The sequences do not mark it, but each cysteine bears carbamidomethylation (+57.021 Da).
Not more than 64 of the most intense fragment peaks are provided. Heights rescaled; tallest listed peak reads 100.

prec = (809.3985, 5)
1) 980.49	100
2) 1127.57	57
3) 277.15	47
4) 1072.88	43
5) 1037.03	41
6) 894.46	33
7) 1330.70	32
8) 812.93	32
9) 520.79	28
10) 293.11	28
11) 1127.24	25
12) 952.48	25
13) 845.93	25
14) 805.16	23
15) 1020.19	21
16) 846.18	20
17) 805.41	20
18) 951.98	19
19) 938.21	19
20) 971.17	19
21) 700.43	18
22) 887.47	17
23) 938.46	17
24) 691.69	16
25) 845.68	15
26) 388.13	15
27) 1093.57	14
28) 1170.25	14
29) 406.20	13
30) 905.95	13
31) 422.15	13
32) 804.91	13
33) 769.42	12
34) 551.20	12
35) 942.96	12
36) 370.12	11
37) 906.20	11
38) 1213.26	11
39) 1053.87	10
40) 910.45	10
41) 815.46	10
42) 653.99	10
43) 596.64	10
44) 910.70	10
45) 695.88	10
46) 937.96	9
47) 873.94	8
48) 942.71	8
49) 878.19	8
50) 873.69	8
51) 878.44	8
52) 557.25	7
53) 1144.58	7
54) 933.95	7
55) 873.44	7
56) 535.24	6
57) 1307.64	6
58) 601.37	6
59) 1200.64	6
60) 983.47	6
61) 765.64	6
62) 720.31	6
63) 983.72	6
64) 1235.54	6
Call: IYEEEYGTFGGHPYTLLIGDYSFGRHPQDVALLER
Probability correct: 0.99
Mods: none
Chemical formula: C186H268N46O56
Calculated mass: 4041.9537 Da
Share of listed intensity explained: 71%
From protein: Type VI secretion system contractile sheath large subunit (tssC, Q0JYF9)
Location: 154-188
Neutral mass: 4041.956 Da
Residues the ladder does not order: I1-Y2, G10-H12, P13-Y14, T15-L16, G24-H26, P27-Q28, A31-R35
Peak identities: 601.37 [y5]; 700.43 [y6]; 815.46 [y7]; 520.79 [y9++]; 695.88 [y12++]; 769.42 [y13++]; 812.93 [y14++]; 894.46 [y15++]; 596.64 [y15+++]; 951.98 [y16++]; 980.49 [y17++]; 653.99 [y17+++]; 1037.03 [y18++]; 691.69 [y18+++]; 1093.57 [y19++]; 1200.64 [y21++]; 1330.70 [y23++]; 887.47 [y23+++]; 971.17 [y26+++]; 1020.19 [y27+++]; 1053.87 [y28+++]; 1072.88 [y29+++]; 1127.24 [y30+++]; 1170.25 [y31+++]; 1213.26 [y32+++]; 277.15 [b2]; 406.20 [b3]; 535.24 [b4]; 293.11 [int. YE]; 370.12 [int. EEE-H2O]; 388.13 [int. EEE]; 422.15 [int. YEE]; 551.20 [int. YEEE]; 952.48 [y16++ isotope]; 1127.57 [y30+++ isotope]

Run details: Source species: Cupriavidus necator H16. Conditions of this sample: strain: H16 (DSM 428); genome: GCA_000009285.2; material: whole cells; setting: chemostat steady state; medium: minimal medium, ammonium limitation (fructose carbon source); dilution rate: 0.25 per hour. Digested with trypsin. Note that the data were acquired on Q Exactive HF with HCD fragmentation.